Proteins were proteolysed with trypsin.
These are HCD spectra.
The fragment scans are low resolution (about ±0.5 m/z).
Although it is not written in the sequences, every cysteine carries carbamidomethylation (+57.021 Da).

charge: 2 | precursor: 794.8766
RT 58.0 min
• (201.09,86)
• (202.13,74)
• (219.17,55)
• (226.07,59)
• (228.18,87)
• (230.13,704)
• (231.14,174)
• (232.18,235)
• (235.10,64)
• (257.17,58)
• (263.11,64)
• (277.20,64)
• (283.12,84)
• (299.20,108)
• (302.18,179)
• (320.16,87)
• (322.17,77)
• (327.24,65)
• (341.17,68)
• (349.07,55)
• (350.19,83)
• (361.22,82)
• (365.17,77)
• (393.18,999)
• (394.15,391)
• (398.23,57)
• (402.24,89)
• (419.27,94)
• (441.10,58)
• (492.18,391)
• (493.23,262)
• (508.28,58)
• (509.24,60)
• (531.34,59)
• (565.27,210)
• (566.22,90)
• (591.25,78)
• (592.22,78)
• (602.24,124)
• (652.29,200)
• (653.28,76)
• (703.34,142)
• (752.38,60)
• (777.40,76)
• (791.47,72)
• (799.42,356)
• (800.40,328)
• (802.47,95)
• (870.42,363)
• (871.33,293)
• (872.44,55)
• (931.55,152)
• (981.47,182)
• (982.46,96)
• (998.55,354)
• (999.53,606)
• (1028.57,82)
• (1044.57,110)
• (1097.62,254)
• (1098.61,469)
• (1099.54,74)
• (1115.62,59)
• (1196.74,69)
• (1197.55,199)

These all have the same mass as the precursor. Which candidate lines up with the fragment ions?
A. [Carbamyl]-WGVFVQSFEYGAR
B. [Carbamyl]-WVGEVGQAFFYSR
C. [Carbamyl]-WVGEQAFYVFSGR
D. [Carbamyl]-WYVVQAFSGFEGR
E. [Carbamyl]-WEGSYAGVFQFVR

D, sequence [Carbamyl]-WYVVQAFSGFEGR. Per candidate, the matched b and y ions number 3 for A, 4 for B, 5 for C, 14 for D and 2 for E.

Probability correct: 90%
Fragment ions: b2 = 393.18, b1 = 230.13, b3 = 492.18, y8 = 870.42, y7 = 799.42, y9 = 998.55, y10 = 1097.62, y2 = 232.18, y5 = 565.27, y6 = 652.29, y9-17 = 981.47, y9-17 13C = 982.46, y5 13C = 566.22, y3 = 361.22, b4 = 591.25, a2 = 365.17, y6 13C = 653.28, y11 = 1196.74, y4 = 508.28